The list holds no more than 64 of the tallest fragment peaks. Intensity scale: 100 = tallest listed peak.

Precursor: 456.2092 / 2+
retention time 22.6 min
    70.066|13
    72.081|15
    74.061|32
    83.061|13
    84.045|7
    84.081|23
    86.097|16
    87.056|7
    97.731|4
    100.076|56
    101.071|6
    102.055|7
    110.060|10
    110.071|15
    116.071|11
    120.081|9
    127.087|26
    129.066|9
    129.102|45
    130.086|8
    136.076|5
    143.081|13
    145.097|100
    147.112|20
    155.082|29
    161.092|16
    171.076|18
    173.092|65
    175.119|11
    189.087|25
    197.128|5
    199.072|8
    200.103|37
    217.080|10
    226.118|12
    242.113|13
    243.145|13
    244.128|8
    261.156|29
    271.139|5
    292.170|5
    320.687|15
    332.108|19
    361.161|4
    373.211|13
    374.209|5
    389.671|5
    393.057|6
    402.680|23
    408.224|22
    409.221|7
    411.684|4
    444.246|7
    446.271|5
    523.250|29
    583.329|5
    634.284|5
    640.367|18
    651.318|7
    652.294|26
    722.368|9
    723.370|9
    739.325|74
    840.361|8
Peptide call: ATSEDFNK [99%]
Chemical formula: C38H58N10O16; Protein's organism: Homo sapiens; Order not fixed by the main ion series: A1-T2
Fragment annotation:
| m/z | ion |
|---|---|
| 145.097 | a2 |
| 739.325 | y6 |
| 173.092 | b2 |
| 129.102 | y1-H2O |
| 74.061 | imm(T) |
| 523.250 | y4 |
| 261.156 | y2 |
| 155.082 | b2-H2O |
| 652.294 | y5 |
| 189.087 | internal-TS |
| 84.081 | imm(K-NH3) |
| 408.224 | y3 |
| 147.112 | y1 |
| 332.108 | internal-SED |
| 171.076 | internal-TS-H2O |
| 161.092 | internal-TS-CO |
| 243.145 | y2-H2O |
| 242.113 | b3-H2O |
| 217.080 | internal-SE |
| 120.081 | imm(F) |
| 244.128 | y2-NH3 |
| 130.086 | y1-NH3 |
| 199.072 | internal-SE-H2O |
| 102.055 | imm(E) |
| 84.045 | imm(E-H2O) |
| 87.056 | imm(N) |
| 634.284 | y5-H2O |
| 411.684 | y7-H2O^2 |
| 361.161 | y6-H2O^2 |

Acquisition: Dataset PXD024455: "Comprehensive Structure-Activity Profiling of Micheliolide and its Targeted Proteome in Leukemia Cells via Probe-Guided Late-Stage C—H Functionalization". Source organism: Homo sapiens. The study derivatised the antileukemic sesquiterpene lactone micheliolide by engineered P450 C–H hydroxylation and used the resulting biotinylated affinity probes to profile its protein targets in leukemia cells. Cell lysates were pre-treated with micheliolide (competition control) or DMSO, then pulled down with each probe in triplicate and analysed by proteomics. Conditions of this sample: strain: M9-ENL1; material: cell lysate; extract: neutravidin pull-down with biotinylated micheliolide probe. The enzyme used for digestion was trypsin. Fragmentation was carried out by HCD, with Q Exactive Plus as the instrument.